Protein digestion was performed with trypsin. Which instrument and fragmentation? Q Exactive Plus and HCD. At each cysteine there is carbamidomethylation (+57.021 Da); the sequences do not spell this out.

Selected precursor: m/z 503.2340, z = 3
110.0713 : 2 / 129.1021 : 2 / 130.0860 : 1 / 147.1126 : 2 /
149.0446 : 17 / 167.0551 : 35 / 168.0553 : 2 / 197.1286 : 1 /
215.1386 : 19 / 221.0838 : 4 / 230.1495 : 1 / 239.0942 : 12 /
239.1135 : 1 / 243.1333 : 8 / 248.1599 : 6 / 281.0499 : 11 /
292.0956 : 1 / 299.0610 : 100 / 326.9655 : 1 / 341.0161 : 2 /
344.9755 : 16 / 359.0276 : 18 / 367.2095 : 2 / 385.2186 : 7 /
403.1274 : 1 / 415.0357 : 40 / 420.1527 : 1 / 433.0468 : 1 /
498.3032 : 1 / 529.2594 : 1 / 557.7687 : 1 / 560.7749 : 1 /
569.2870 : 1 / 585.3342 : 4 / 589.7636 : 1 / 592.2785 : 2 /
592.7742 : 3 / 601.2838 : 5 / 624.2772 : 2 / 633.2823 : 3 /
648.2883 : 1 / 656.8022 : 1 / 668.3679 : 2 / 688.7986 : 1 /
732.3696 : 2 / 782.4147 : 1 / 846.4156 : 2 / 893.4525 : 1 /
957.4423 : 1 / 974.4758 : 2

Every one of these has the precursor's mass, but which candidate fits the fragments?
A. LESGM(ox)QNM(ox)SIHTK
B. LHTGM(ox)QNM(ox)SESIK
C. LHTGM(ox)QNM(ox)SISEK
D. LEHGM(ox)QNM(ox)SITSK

A = LESGM(ox)QNM(ox)SIHTK.

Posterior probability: 99%
Fragment ions: 110.0713 immonium H | 129.1021 y(1)-H2O | 130.0860 y(1)-NH3 | 147.1126 y(1) | 215.1386 a(2) | 230.1495 y(2)-H2O | 243.1333 b(2) | 248.1599 y(2) | 367.2095 y(3)-H2O | 385.2186 y(3) | 498.3032 y(4) | 557.7687 y(10)-CH4SO++ | 585.3342 y(5) | 589.7636 y(10)++ | 601.2838 y(11)-CH4SO++ | 624.2772 y(11)-H2O++ | 633.2823 y(11)++ | 668.3679 y(6)-CH4SO | 688.7986 y(12)-H2O++ | 732.3696 y(6) | 782.4147 y(7)-CH4SO | 846.4156 y(7) | 957.4423 y(8)-NH3 | 974.4758 y(8)